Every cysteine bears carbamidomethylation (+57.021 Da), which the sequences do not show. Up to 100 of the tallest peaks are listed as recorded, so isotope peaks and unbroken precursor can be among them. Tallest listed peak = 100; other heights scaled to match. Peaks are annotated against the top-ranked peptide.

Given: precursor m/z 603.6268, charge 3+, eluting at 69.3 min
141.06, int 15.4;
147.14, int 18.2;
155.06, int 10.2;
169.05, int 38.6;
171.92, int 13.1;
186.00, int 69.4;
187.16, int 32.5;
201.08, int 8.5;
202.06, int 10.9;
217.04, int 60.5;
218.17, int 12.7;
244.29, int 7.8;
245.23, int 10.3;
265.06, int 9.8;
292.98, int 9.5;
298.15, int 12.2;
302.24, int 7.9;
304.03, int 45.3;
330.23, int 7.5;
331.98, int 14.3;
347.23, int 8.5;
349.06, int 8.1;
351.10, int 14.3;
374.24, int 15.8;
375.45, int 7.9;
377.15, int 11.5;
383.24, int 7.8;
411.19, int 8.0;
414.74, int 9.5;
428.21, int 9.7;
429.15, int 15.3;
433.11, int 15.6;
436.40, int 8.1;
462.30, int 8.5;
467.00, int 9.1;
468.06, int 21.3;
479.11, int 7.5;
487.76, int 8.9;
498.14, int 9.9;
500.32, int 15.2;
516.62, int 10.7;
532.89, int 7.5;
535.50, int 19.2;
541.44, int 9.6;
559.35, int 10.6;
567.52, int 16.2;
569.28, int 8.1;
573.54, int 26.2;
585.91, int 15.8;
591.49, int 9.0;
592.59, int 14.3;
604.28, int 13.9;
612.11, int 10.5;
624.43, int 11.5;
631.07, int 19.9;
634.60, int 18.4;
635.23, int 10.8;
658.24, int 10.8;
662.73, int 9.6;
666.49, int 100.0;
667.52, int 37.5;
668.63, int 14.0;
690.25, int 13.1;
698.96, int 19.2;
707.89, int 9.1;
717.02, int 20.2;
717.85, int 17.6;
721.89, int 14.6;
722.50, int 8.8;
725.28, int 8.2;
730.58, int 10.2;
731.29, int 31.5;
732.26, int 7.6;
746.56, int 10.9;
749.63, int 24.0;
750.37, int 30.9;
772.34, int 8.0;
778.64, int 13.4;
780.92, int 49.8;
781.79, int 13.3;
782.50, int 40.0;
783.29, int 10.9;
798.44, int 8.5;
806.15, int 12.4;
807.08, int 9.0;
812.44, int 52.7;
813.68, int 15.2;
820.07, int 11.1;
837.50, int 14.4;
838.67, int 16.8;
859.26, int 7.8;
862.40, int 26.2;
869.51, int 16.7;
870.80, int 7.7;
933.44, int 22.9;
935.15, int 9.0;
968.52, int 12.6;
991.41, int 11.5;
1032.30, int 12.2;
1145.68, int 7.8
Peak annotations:
* 147.14 = y1 +K
* 351.10 = y3 +M(+15.99)G
* 498.14 = y4 +F
* 725.28 = y6 +NL
* 862.40 = y7 +H
* 933.44 = y8 +A
* 1145.68 = y10 +IV
* 573.54 = y10++
* 631.07 = y11++ +D
* 666.49 = y12++ +A
* 731.29 = y13++ +E
* 812.44 = y14++ +Y
* 869.51 = y15++ +N
* 186.00 = b2 +AN
* 349.06 = b3 +Y
* 169.05 = b2-NH3
* 859.26 = b8-NH3
Top candidate: ANYEADIVAHNLFM(+15.99)GK - confident, 99%
Modified residues: oxidation on M14 | Calculated mass: 1807.8563 Da | Precursor error: +1.2 ppm | Bond coverage: 12 of 15

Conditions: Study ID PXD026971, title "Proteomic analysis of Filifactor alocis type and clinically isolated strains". Sample origin: Filifactor alocis. Digest: trypsin. Fragmentation was carried out by HCD, with Orbitrap Fusion as the instrument. Fragment m/z values are accurate only to about 0.5.